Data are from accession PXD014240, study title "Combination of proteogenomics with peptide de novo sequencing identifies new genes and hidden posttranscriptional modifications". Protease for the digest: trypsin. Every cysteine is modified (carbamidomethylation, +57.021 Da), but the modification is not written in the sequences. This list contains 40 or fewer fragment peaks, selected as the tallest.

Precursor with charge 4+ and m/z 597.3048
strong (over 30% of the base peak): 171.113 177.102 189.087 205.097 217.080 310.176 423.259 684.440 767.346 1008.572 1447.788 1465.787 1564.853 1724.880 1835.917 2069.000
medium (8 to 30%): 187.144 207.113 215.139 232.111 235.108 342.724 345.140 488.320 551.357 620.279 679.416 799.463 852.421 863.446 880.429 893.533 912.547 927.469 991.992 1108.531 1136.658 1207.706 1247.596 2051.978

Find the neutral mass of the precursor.
2385.190 Da, obtained as 4 × (m/z − 1.00728).

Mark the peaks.
171.113 b2 | 177.102 internal-GF-CO | 187.144 internal-TI-CO | 189.087 internal-SE-CO | 205.097 internal-GF | 207.113 internal-FS-CO | 215.139 internal-TI | 217.080 internal-SE | 235.108 internal-FS | 310.176 y2 | 345.140 internal-SEQ | 423.259 y3 | 551.357 y4 | 679.416 y5 | 893.533 y7 | 1008.572 y8 | 1108.531 y18++ | 1136.658 y9 | 1207.706 y10 | 1447.788 y12-H2O | 1465.787 y12 | 1564.853 y13 | 1724.880 y14 | 1835.917 y15-NH3 | 2051.978 y17-NH3 | 2069.000 y17

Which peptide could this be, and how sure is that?
LGFSEQCVEEAKDTIQKLYK - 0.99
Probably co-isolated: RYENGFILDPVVITR, charge 3, m/z 598.00; its peaks: 488.320 y4 | 620.279 b5 | 684.440 y6 | 767.346 b6 | 799.463 y7 | 880.429 b7 | 912.547 y8